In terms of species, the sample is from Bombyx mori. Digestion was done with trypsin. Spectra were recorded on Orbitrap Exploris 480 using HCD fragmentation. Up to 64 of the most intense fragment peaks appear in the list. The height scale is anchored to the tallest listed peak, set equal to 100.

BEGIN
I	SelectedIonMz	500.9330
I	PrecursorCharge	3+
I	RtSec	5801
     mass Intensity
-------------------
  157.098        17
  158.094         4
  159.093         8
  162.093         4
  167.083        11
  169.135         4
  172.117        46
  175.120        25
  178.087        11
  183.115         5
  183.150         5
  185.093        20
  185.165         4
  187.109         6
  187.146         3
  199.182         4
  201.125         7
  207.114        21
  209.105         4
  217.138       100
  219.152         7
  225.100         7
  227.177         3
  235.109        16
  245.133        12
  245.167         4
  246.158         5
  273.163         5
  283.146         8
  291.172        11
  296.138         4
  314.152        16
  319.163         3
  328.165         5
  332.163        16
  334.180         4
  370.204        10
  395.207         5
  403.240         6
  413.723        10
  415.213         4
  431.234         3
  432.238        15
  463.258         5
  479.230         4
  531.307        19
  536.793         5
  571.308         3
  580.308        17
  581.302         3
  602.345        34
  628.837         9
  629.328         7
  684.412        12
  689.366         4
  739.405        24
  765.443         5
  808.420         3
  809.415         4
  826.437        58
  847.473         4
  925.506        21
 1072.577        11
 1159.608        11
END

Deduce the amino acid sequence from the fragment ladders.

From precursor m/z 500.9330 and charge 3+, the neutral mass comes to 1499.777 Da.

y series, reading in from the C-terminus, initial value water plus a proton (19.018):
y1 175.120: +156.102 = R
y2 246.158: +71.038 = A
y3 432.238: +186.080 = W
y4 531.307: +99.069 = V
y5 602.345: +71.038 = A
y6 739.405: +137.060 = H
y7 826.437: +87.032 = S
y8 925.506: +99.069 = V
y9 1072.577: +147.071 = F
y10 1159.608: +87.031 = S
From the final y ion to the whole peptide (MH+): 341.18 = an open gap

These steps get as far as <gap 341.18>SFVSHAVWAR, leaving the gaps open.

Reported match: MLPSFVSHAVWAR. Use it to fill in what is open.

- MLP: calculated 341.177, observed 341.18
Whole peptide: calculated 1499.771 Da, measured 1499.777.

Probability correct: 0.99
Interpreted peaks: 157.10: int PS-CO | 158.09: y1-NH3+ | 159.09: imm W | 167.08: int PS-H2O | 175.12: y1+ | 185.09: int PS | 187.11: int VS | 207.11: int SF-CO | 209.11: int HA | 217.14: a2+ | 225.10: int SH | 235.11: int SF | 245.13: b2+ | 246.16: y2+ | 296.14: int SHA | 314.15: int PSF-H2O | 332.16: int PSF | 334.18: int SFV | 370.20: y6++ | 395.21: int VSHA | 413.72: y7++ | 415.21: y3-NH3+ | 431.23: int PSFV | 432.24: y3+ | 463.26: y8++ | 531.31: y4+ | 536.79: y9++ | 571.31: y10-H2O++ | 580.31: y10++ | 602.35: y5+ | 628.84: y11++ | 739.41: y6+ | 808.42: y7-H2O+ | 809.42: y7-NH3+ | 826.44: y7+ | 925.51: y8+ | 1072.58: y9+ | 1159.61: y10+